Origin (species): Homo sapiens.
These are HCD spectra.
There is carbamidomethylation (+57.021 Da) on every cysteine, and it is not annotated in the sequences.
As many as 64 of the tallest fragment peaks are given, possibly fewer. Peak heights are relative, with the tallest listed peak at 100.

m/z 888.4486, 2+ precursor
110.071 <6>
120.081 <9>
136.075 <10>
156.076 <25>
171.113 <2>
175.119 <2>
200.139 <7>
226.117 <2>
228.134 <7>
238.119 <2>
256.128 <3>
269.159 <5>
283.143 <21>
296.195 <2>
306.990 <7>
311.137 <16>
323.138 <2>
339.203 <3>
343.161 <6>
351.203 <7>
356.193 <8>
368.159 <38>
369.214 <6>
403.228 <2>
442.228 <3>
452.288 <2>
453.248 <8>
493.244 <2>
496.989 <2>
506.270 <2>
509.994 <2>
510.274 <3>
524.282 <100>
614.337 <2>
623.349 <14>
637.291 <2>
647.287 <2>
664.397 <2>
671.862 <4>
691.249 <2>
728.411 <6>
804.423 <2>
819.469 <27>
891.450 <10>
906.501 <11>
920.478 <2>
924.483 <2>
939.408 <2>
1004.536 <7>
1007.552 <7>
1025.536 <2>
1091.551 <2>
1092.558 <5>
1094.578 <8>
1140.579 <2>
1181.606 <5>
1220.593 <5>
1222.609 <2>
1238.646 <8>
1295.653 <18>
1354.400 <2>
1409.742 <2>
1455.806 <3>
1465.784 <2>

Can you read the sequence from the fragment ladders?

The precursor appears at m/z 888.4486 with charge 2+; its neutral mass is 1774.883 Da.

For the y series, read from the C-terminus and start from water plus a proton (19.018):
y1 156.076: +137.058 = H
y2 269.159: +113.083 = L/I
y3 356.193: +87.034 = S
y5 524.282: +168.089 = a gap consistent with A + P
y6 623.349: +99.067 = V
y8 819.469: +196.120 = a gap consistent with P + V
y9 906.501: +87.032 = S
y10 1007.552: +101.051 = T
y11 1094.578: +87.026 = S
y12 1181.606: +87.028 = S
y(n) 1295.653: +114.047 = a mass that would fit N, or G + G
Remaining mass between the last y ion and MH+: 480.24 = a gap (residues unknown)

b-ion series, N-terminus onward, starting at 1.007 (a proton):
b2 311.137: +310.130 = a gap consistent with F + Y
b3 368.159: +57.022 = G

Given the precursor mass, the b ion at 368.159 and the y ion at 1295.653 break bonds that are 113.09 apart: L/I

So far the sequence reads [310.130]GL[114.047]SSTS[196.120]V[168.089]SLH, with masses in place of the unread parts. L = Leu or Ile.

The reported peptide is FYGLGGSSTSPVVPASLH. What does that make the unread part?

The gap of 310.130 is FY, calculated 310.132.
The gap of 114.047 is GG, calculated 114.043.
The gap of 196.120 is PV, calculated 196.121.
The gap of 168.089 is PA, calculated 168.090.
Total: 1774.889 Da calculated, 1774.883 Da from the precursor.

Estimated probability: 0.99
Annotated peaks:
156.076,y1
269.159,y2
356.193,y3
524.282,y5
623.349,y6
819.469,y8
906.501,y9
1007.552,y10
1094.578,y11
1181.606,y12
1295.653,y14
311.137,b2
368.159,b3
506.270,y5-H2O
939.408,b10-H2O
283.143,a2
171.113,internal GL
228.134,internal GLG
238.119,internal PAS-H2O
256.128,internal PAS
296.195,internal PVV
369.214,internal PASL
110.071,immonium H
120.081,immonium F
136.075,immonium Y